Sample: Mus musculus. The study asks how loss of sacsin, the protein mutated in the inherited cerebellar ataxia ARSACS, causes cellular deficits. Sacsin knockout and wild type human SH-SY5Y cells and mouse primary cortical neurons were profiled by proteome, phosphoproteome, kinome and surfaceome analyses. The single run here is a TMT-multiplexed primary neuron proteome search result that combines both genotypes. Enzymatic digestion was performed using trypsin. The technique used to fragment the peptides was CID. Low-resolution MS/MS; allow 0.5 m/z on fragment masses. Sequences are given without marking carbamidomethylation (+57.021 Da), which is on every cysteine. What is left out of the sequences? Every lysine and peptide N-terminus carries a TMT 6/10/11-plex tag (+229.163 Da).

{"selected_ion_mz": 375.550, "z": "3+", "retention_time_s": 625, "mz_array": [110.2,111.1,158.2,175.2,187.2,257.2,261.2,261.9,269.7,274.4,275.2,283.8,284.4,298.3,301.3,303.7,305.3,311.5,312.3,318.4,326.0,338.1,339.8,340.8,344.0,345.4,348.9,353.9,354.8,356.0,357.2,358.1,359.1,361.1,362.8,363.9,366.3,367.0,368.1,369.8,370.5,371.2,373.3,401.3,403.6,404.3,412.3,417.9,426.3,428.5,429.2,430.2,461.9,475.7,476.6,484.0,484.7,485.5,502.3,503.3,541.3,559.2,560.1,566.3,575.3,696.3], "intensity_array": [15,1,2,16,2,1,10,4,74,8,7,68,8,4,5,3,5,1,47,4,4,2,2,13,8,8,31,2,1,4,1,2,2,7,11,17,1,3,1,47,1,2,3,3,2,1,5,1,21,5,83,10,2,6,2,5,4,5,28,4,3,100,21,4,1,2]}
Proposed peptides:
1. AQHGEVVR	confident, 98%
PTMs: only the fixed ones
Formula: C45[13C]4H82N15[15N]O14
Monoisotopic mass: 1123.6301 Da
Share of listed intensity explained: 68%
Bond coverage: 7 of 7
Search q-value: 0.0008
Protein's organism: Mus musculus
Measured neutral mass: 1123.628 Da
Order not fixed by the main ion series: none
Fragment assignments: immonium H = 110.2; y1-NH3 = 158.2; y1 = 175.2; y2 = 274.4; b3²⁺ = 283.8; b1 = 301.3; b4²⁺ = 312.3; y6²⁺ = 348.9; prec-H2O³⁺ = 369.8; y3 = 373.3; a2 = 401.3; b2-NH3 = 412.3; b6²⁺ = 426.3; b2 = 429.2; b2 iso1 = 430.2; b7²⁺ = 475.7; y4 = 502.3; y4 iso1 = 503.3; y5 = 559.2; y5 iso1 = 560.1; b3 = 566.3